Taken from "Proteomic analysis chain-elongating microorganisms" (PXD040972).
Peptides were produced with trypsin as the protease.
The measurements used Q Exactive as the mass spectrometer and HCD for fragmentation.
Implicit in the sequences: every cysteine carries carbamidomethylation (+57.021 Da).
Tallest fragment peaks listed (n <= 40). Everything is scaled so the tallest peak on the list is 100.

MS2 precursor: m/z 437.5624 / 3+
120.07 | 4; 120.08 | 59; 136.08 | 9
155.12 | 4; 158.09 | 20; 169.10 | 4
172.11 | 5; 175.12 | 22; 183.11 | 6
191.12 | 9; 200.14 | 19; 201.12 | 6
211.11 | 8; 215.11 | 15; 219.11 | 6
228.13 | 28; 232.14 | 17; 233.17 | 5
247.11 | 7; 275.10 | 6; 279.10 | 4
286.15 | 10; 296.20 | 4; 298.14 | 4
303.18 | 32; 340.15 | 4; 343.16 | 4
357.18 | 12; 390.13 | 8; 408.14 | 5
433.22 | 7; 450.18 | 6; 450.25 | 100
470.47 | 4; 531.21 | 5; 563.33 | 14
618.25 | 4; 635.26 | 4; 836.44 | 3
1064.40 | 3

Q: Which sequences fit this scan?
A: NLEYDLIFAGR - 0.99

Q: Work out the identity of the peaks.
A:
mz,ion
175.12,y1
232.14,y2
303.18,y3
450.25,y4
563.33,y5
228.13,b2
357.18,b3
635.26,b5
158.09,y1-NH3
215.11,y2-NH3
286.15,y3-NH3
433.22,y4-NH3
211.11,b2-NH3
340.15,b3-NH3
618.25,b5-NH3
200.14,a2
191.12,internal FA-CO
219.11,internal FA
279.10,internal YD
390.13,internal EYD-H2O
408.14,internal EYD
120.08,Imm-F
136.08,Imm-Y

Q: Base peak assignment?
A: The peak at m/z 450.25 is y4: the last 4 residues (FAGR), charge 1+.

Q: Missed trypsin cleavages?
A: Missed cleavages: none.

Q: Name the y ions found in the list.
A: y1, y2, y3, y4 and y5.